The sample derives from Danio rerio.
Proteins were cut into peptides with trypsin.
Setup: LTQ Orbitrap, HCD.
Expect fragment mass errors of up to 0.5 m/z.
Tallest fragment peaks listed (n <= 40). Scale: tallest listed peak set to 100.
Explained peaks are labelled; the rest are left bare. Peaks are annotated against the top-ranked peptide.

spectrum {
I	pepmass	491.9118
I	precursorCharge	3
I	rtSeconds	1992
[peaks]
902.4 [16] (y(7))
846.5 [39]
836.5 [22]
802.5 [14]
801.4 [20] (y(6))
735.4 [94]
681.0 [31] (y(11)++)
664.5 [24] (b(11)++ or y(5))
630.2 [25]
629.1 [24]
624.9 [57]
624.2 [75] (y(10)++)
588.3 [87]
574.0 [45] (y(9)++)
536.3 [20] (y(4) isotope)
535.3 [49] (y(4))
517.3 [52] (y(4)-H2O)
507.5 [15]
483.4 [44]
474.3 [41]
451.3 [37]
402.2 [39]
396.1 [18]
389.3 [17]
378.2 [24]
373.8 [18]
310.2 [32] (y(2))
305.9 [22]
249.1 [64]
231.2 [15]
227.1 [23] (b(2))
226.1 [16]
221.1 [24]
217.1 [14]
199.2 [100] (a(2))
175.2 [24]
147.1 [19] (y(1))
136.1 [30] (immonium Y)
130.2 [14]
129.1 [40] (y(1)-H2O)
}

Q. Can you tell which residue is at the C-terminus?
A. Residue: lysine (K).

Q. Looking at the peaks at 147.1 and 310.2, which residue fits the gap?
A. gap=163.1; residue=tyrosine (Y); residue mass=163.1

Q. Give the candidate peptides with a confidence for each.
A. IITDETHEPQYK
Posterior probability: 0.99